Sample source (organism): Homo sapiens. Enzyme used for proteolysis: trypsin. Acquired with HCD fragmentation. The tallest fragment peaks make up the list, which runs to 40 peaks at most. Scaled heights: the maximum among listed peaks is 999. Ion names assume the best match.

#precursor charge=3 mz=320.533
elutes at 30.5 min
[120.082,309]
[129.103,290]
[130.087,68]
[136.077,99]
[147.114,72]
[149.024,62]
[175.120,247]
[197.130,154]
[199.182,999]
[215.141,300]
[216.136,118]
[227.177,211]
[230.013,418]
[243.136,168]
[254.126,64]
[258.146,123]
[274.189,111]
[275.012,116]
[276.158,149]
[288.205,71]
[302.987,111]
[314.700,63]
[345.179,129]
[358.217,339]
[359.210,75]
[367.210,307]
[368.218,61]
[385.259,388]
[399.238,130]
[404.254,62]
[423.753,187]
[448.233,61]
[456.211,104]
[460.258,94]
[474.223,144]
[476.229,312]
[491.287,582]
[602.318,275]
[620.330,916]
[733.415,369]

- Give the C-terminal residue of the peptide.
  Lysine, written K.

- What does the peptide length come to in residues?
  Its length is 8 residues.

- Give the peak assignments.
  147.11  y1
276.16  y2
404.25  y3
491.29  y4
620.33  y5
733.42  y6
367.21  y6^2
423.75  y7^2
227.18  b2
129.10  y1-H2O
130.09  y1-NH3
258.15  y2-H2O
602.32  y5-H2O
199.18  a2
215.14  int. LE-CO
216.14  int. SK
243.14  int. LE
345.18  int. ESK
474.22  int. ESKE

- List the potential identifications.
  LLLESKEK (prob. 0.99)

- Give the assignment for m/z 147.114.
  Assignment for m/z 147.114: y1, i.e. the last residue (K), charge 1+.

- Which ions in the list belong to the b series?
  b2.

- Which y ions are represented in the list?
  y1, y2, y3, y4, y5, y6 and y7.